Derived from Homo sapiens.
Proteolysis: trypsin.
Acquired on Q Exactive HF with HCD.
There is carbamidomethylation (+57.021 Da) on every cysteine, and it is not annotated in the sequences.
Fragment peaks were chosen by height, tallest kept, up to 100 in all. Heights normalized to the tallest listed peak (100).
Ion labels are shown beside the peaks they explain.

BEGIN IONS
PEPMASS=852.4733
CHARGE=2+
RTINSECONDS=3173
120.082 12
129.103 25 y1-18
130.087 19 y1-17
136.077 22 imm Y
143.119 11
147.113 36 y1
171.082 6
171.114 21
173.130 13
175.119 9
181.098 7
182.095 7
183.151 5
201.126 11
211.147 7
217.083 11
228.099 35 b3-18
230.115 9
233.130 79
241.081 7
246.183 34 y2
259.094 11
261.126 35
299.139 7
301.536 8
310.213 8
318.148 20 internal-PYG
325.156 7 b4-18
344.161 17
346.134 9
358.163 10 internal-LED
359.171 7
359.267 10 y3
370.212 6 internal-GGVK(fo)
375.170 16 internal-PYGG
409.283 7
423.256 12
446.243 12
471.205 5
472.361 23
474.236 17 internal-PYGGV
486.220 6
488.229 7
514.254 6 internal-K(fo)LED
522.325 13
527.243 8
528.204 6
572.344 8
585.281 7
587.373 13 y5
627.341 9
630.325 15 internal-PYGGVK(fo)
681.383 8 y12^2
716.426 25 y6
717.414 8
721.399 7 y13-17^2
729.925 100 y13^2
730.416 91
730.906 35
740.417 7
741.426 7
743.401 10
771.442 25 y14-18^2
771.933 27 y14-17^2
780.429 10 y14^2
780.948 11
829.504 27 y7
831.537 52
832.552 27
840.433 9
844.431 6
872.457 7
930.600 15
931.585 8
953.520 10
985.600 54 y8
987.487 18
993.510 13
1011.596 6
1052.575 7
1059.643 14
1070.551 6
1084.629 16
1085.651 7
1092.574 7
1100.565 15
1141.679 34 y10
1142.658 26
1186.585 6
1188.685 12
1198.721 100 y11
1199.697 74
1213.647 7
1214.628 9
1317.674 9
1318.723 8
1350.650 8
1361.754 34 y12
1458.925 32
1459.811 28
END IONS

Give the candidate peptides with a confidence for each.
GSTPYGGVK(fo)LEDLIVK [strong]

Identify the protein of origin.
Acetyl-CoA acetyltransferase, mitochondrial (ACAT1, P24752), residues 166 to 181.